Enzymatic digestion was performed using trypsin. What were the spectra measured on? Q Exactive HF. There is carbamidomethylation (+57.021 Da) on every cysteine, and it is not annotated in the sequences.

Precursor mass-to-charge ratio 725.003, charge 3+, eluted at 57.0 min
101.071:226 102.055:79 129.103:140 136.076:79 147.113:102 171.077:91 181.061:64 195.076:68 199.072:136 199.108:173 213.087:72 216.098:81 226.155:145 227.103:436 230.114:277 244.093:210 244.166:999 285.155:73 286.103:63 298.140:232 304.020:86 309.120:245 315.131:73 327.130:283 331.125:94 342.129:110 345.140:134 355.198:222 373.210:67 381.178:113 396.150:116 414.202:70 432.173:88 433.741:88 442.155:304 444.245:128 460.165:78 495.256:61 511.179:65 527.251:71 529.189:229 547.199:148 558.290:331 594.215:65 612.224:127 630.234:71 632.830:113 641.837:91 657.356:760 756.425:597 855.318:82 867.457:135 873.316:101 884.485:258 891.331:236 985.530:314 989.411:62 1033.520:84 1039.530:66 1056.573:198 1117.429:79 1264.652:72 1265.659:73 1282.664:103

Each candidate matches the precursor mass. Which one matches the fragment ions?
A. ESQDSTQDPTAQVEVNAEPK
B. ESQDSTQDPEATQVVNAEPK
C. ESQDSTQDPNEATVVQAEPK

B, peptide ESQDSTQDPEATQVVNAEPK. Ion types: b and y; matched: 12 for A, 17 for B and 10 for C.

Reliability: 99%
Fragment assignments:
- immonium Q, 101.071
- a1, 102.055
- y1-18, 129.103
- y1, 147.113
- b2-18, 199.072
- int PE-28, 199.108
- int DP, 213.087
- int SQ, 216.098
- y2-18, 226.155
- int PE, 227.103
- int TQ, 230.114
- int QD, 244.093
- y2, 244.166
- int VNA, 285.155
- int PEA, 298.140
- int NAE, 315.131
- b3-18, 327.130
- int SQD, 331.125
- int DPE, 342.129
- b3, 345.140
- y3-18, 355.198
- y3, 373.210
- a4, 432.173
- y8-18^2, 433.741
- b4-18, 442.155
- y4, 444.245
- b4, 460.165
- b5-18, 529.189
- b5, 547.199
- y5, 558.290
- b6-18, 630.234
- y12-18^2, 632.830
- y12^2, 641.837
- y6, 657.356
- y7, 756.425
- y8-17, 867.457
- b8-18, 873.316
- y8, 884.485
- b8, 891.331
- y9, 985.530
- y10, 1056.573
- b10, 1117.429
- y12-18, 1264.652
- y12-18 M+1, 1265.659
- y12, 1282.664